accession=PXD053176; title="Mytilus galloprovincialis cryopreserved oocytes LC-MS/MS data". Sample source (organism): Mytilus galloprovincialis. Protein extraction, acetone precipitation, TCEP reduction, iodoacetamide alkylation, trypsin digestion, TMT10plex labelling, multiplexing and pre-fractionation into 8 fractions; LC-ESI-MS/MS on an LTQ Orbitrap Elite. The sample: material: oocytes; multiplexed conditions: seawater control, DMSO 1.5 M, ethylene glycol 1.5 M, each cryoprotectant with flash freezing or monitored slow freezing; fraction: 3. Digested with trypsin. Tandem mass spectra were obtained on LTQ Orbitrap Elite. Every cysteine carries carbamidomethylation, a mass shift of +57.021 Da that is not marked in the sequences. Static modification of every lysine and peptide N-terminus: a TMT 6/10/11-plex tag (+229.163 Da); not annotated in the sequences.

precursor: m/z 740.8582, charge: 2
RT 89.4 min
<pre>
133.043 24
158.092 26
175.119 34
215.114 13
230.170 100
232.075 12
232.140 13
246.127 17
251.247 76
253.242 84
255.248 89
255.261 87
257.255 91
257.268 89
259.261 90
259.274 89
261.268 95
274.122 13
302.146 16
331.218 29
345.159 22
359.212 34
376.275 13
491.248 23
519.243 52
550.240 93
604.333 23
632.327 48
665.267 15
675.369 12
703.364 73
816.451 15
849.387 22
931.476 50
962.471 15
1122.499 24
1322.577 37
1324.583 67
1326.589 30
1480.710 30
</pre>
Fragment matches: 175.119 (y1 +R) | 232.140 (y2 +G) | 550.240 (y5 +CAS) | 665.267 (y6 +D) | 849.387 (y8 +AL) | 962.471 (y9 +L) | 1122.499 (y10 +C) | 359.212 (b1 +E) | 519.243 (b2 +C) | 632.327 (b3 +L) | 703.364 (b4 +A) | 816.451 (b5 +L) | 931.476 (b6 +D) | 158.092 (y1-NH3) | 215.114 (y2-NH3) | 302.146 (y3-NH3) | 331.218 (a1) | 491.248 (a2) | 604.333 (a3) | 675.369 (a4) | 1480.710 (precursor) | 345.159 (int(CLA)) | 133.043 (imm C(cam)) | 230.170 (intact tag)
Suggested sequence: ECLALDCASGR (confidence 99%)
Modifications: only the fixed ones | Molecular formula: C56[13C]4H102N17[15N]O21S2 | Calculated mass: 1479.7013 Da | Error: +0.4 ppm | Explained intensity: 45% | From protein: C-type lectin domain-containing protein (MGAL_10B036601, A0A8B6CIV9) | Measured neutral mass: 1479.702 Da | Stretches of unproven order: C7-S9